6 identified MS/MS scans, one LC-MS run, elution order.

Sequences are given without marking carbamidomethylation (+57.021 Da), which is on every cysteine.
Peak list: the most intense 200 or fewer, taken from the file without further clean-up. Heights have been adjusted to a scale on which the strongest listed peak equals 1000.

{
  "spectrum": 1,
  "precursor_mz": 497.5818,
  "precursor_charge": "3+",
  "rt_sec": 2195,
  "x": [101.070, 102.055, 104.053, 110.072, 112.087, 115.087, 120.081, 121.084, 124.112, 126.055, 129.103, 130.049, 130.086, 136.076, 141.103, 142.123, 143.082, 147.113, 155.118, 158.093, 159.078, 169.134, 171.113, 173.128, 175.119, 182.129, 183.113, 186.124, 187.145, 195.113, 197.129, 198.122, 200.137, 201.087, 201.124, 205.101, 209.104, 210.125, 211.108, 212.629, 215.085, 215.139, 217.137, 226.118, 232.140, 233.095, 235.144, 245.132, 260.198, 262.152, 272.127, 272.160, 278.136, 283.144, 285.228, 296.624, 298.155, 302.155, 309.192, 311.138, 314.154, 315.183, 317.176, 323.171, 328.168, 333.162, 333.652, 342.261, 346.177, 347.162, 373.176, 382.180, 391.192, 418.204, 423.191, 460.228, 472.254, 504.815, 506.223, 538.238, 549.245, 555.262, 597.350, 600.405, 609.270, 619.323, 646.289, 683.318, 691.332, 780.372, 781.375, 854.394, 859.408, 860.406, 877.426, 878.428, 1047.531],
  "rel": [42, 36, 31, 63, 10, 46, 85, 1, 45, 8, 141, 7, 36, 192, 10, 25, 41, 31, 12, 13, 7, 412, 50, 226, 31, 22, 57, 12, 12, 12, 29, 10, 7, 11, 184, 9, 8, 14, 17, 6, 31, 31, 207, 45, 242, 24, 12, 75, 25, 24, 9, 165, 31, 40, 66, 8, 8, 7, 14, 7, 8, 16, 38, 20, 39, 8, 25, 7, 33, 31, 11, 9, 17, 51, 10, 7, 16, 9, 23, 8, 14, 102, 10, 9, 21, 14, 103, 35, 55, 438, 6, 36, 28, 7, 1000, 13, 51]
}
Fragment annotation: y1 at 175.119, y2 at 262.152, y3 at 391.192, y4 at 506.223, y6 at 691.332, y6^2 at 346.177, y7 at 854.394, y1-17 at 158.093, y3-18 at 373.176, b2-18 at 210.125, b2-17 at 211.108, b3-18 at 309.192, b4-18 at 472.254, b5-18 at 619.323, a1 at 101.070, a2 at 200.137, immonium E at 102.055, immonium R-17 at 112.087, immonium F at 120.081, immonium Y at 136.076, immonium F iso1 at 121.084
Best candidate: QVVYFYGKDESR 0.90
Looks chimeric with: LMTVAVPPQHADGR/3 at m/z 497.93, with y2 at 232.140, b2 at 245.132, y4 at 418.204, y5 at 555.262, y7 at 780.372, y8 at 877.426, y10 at 1047.531

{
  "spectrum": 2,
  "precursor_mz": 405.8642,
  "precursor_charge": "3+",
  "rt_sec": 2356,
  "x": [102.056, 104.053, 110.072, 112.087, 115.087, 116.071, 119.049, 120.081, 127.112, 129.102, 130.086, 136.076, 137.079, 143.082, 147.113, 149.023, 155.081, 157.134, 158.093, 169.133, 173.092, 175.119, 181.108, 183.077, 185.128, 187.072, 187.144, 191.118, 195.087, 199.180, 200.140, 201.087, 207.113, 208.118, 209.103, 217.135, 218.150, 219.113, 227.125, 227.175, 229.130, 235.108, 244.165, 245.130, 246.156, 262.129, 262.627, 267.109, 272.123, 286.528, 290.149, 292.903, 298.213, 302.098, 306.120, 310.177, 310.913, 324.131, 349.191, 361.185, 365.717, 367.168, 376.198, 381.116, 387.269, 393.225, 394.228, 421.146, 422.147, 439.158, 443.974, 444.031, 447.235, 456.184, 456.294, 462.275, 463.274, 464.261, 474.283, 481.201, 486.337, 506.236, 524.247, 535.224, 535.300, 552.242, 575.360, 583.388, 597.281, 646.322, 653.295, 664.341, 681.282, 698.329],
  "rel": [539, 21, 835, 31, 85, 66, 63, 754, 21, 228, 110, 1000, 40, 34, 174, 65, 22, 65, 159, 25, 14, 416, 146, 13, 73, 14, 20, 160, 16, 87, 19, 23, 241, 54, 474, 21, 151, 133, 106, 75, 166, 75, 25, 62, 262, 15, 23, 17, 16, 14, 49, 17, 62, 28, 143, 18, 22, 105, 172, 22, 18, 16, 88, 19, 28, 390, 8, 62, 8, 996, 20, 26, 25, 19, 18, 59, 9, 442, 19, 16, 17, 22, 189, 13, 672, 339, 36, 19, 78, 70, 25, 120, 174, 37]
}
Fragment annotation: y1 at 175.119, y2 at 246.156, y3 at 393.225, y4 at 464.261, y5 at 535.300, y6 at 664.341, b2 at 209.103, b3 at 324.131, b4 at 439.158, b5 at 552.242, b6 at 681.282, y1-17 at 158.093, y2-17 at 229.130, y3-17 at 376.198, y4-17 at 447.235, b3-18 at 306.120, b4-18 at 421.146, a2 at 181.108, a5 at 524.247, int. AA-28 at 115.087, int. AA at 143.082, int. EA-28 at 173.092, int. EA-18 at 183.077, int. AD at 187.072, int. AF-28 at 191.118, int. EA at 201.087, int. AF at 219.113, int. EAA at 272.123, int. AAF at 290.149, int. ADD at 302.098, int. AAFA at 361.185, immonium E at 102.056, immonium H at 110.072, immonium R-17 at 112.087, immonium F at 120.081, y3 iso1 at 394.228, b4-18 iso1 at 422.147
Best candidate: HADDIEAAFAR 0.99

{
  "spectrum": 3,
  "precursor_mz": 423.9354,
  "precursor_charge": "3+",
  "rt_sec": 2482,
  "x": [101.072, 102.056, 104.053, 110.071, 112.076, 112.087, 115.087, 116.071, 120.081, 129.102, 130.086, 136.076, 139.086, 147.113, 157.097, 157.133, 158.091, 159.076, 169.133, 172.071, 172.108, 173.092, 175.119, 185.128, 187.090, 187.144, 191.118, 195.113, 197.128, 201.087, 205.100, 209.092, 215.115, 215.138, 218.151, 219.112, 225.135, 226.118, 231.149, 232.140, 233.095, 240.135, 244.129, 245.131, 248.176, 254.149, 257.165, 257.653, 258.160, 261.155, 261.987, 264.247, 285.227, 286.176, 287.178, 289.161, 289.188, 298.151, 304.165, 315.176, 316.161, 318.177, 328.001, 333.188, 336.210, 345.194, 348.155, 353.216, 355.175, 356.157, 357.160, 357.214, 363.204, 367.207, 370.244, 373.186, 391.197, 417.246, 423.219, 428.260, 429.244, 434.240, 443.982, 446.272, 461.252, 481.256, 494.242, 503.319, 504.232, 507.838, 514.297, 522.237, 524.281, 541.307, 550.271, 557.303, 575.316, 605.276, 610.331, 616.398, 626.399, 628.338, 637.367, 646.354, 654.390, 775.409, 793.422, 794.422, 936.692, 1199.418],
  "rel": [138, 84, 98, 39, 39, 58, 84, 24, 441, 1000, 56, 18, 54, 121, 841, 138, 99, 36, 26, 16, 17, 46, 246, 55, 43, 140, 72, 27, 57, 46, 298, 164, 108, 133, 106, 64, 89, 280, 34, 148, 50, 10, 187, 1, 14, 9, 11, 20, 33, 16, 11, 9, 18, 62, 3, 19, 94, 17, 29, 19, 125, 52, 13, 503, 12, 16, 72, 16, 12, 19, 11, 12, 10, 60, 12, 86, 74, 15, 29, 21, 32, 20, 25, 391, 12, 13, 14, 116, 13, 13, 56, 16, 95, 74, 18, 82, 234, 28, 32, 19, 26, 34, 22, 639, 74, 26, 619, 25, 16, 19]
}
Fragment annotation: y1 at 147.113, y2 at 218.151, y3 at 289.188, y5 at 503.319, y6 at 616.398, b2 at 257.165, b3 at 370.244, b5 at 541.307, b6 at 654.390, y1-18 at 129.102, y1-17 at 130.086, b2-17 at 240.135, b2-18^2 at 120.081, b3-17 at 353.216, b5-17 at 524.281, b6-17 at 637.367, a6 at 626.399, immonium Q at 101.072
Best candidate: KQLGNIITIAAK 0.90
Looks chimeric with: TMDKFAELTGR/3 at m/z 423.55, with y1 at 175.119, y2 at 232.140, b2 at 233.095, y3 at 333.188, y4 at 446.272, y5 at 575.316, y6 at 646.354, y7 at 793.422

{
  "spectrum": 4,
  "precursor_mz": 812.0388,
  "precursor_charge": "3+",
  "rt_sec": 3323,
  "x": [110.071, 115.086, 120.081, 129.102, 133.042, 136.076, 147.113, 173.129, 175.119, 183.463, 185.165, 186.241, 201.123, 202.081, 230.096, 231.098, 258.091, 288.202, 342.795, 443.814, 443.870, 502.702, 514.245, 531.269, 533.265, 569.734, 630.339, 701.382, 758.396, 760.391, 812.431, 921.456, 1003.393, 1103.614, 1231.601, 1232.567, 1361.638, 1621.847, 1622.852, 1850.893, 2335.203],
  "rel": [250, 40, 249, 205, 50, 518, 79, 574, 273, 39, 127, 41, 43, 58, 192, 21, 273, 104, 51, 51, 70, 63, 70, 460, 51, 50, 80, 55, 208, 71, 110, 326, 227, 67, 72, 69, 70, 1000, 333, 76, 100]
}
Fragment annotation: y1 at 175.119, y4 at 531.269, y5 at 630.339, y6 at 701.382, y7 at 758.396, y8 at 921.456, y10 at 1231.601, b2 at 201.123, y4-17 at 514.245, a2 at 173.129, int. PC-28 at 230.096, int. PC at 258.091, immonium H at 110.071, immonium F at 120.081, immonium C(cam) at 133.042, immonium Y at 136.076, int. PC-28 iso1 at 231.098
Best candidate: SIPCYGTTHADYFYGAVPCVR 0.90

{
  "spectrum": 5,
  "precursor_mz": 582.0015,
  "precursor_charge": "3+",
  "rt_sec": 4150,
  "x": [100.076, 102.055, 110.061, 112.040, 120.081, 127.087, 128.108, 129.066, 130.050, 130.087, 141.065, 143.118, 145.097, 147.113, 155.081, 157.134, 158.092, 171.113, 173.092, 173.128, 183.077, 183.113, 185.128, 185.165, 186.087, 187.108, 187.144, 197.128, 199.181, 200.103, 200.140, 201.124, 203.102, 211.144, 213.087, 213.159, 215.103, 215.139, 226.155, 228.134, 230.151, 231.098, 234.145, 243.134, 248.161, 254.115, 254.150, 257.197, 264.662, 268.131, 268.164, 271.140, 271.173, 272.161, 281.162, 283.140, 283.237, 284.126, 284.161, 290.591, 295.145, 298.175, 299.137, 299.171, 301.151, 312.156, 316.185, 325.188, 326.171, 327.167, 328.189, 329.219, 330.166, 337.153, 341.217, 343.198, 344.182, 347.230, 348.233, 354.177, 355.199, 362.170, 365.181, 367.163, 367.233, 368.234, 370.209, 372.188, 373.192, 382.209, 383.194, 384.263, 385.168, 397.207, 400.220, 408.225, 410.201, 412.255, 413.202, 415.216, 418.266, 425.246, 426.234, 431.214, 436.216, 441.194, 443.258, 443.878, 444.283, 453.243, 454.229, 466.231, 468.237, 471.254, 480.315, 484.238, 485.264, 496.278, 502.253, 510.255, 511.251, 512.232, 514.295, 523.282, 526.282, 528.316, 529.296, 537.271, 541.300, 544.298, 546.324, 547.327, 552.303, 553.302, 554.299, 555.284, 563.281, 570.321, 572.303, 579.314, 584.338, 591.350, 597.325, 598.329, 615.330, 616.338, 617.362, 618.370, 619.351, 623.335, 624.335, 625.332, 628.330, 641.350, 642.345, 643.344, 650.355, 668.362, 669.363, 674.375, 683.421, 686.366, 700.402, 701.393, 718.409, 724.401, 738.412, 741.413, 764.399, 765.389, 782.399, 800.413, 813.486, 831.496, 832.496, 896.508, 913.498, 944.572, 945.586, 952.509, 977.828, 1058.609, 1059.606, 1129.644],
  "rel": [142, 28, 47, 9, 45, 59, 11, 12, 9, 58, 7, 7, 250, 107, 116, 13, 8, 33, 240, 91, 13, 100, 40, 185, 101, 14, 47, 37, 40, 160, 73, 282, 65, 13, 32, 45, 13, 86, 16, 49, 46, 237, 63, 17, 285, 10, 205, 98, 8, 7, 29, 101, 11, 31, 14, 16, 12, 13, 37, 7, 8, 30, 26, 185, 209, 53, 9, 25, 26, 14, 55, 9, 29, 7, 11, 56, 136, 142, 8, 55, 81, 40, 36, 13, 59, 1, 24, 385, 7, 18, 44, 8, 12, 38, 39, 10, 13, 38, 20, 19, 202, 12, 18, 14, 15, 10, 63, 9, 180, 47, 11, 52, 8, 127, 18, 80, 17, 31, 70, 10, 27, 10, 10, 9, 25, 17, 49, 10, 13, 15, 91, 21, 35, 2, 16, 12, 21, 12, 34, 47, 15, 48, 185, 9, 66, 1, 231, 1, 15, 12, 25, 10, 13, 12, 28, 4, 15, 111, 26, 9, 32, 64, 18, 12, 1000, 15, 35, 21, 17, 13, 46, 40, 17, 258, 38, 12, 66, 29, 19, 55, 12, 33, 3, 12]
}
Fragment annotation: y1 at 147.113, y2 at 248.161, y3 at 347.230, y4 at 418.266, y5 at 546.324, y6 at 617.362, y7 at 718.409, y8 at 831.496, y9 at 944.572, y10 at 1058.609, y11 at 1129.644, b2 at 173.092, b3 at 272.161, b5 at 502.253, b6 at 615.330, b7 at 686.366, b8 at 800.413, b9 at 913.498, y1-17 at 130.087, y2-18 at 230.151, y3-18 at 329.219, y4-17^2 at 201.124, y5-18 at 528.316, y5-17 at 529.296, y5-18^2 at 264.662, y7-18 at 700.402, y8-18 at 813.486, b2-18 at 155.081, b3-18 at 254.150, b4-18 at 355.199, b5-18 at 484.238, b6-18 at 597.325, b7-18 at 668.362, b8-18 at 782.399, a2 at 145.097, int. AV-28 at 143.118, int. LA-28 at 157.134, int. AN-28 at 158.092, int. AV at 171.113, int. LA at 185.128, int. AN at 186.087, int. IT-28 at 187.144, int. IT-18 at 197.128, int. AQ at 200.103, int. NL-28 at 200.140, int. TE-28 at 203.102, int. TE-18 at 213.087, int. IT at 215.139, int. NL at 228.134, int. TE at 231.098, int. EL at 243.134, int. AQA at 271.140, int. TAQ-18 at 283.140, int. LAN at 299.171, int. TAQ at 301.151, int. VTE-18 at 312.156, int. TEL-18 at 326.171, int. VTE at 330.166, int. NLI at 341.217, int. TEL at 344.182, int. AQAV at 370.209, int. TAQA at 372.188, int. QAVT at 400.220, int. LANL at 412.255, int. TELA at 415.216, int. TVTE at 431.214, immonium E at 102.055, y3 iso1 at 348.233, int. TAQA iso1 at 373.192, y5 iso1 at 547.327, b6-18 iso1 at 598.329, b6 iso1 at 616.338, y6 iso1 at 618.370, b7-18 iso1 at 669.363, y8 iso1 at 832.496, y10 iso1 at 1059.606
Best candidate: ATVTELANLITAQAVTK 0.99
Looks chimeric with: VIDVFFPLSK/2 at m/z 582.84, with b2 at 213.159, y2 at 234.145, b3 at 328.189, y4 at 444.283, y5 at 591.350, y8 at 952.509

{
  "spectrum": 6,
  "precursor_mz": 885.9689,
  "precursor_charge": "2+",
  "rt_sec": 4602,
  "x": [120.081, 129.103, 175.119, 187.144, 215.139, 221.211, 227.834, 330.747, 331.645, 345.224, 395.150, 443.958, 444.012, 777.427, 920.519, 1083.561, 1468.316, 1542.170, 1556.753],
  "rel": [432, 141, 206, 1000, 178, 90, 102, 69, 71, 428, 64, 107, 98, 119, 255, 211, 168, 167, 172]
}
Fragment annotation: y1 at 175.119, y3 at 345.224, y8 at 920.519, b2 at 215.139, a2 at 187.144, immonium F at 120.081
Best candidate: TISADSLYFLSLDGLR 0.90

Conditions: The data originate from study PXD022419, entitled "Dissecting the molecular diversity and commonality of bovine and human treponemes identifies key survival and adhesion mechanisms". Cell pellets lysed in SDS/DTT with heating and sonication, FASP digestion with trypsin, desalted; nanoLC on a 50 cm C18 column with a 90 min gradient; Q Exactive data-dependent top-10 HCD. The sample: material: cell pellet. Proteins were digested with trypsin. What were the spectra measured on? Q Exactive.